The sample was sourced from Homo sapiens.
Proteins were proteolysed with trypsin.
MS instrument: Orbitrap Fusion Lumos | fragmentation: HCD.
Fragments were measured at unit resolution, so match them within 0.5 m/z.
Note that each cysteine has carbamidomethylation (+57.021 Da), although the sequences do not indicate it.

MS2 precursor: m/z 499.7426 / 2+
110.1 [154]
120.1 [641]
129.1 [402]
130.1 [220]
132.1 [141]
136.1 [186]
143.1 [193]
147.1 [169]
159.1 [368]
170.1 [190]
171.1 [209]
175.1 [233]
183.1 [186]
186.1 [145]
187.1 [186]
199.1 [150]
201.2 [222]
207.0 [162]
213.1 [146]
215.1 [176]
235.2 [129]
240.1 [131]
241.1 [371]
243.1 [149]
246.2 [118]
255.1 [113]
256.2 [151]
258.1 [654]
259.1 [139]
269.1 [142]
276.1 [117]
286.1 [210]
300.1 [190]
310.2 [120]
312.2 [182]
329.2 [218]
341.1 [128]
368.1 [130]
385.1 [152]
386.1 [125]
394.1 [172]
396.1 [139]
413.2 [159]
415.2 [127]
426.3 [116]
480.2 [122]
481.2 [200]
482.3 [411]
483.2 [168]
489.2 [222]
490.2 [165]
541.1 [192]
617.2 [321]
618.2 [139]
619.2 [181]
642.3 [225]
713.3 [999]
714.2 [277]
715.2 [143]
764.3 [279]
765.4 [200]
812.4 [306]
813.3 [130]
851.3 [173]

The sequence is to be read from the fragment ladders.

Precursor (2+) at m/z 499.7426: neutral mass 997.471 Da.

y series, reading in from the C-terminus, initial value water plus a proton (19.018):
y1 147.1: +128.1 = K/Q
y3 394.1: +247.0 = perhaps C(+57.02) + S (order unknown)
y4 541.1: +147.0 = F
y5 642.3: +101.2 = T
y6 713.3: +71.0 = A
y7 812.4: +99.1 = V
Last y ion to whole peptide (MH+): 186.1 = W

From these steps alone: WVATF<gap 247.0>(K/Q).

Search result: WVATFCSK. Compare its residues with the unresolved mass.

247.0: C(cam)S, 247.063 by calculation
The peptide's calculated mass is 997.469 Da.

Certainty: very strong, 99%
Marked peaks:
- y1, 147.1
- y3, 394.1
- y4, 541.1
- y5, 642.3
- y6, 713.3
- y7, 812.4
- b2, 286.1
- y1-H2O, 129.1
- a2, 258.1
- a3, 329.2
- imm. F, 120.1
- y6 iso1, 714.2
- y7 iso1, 813.3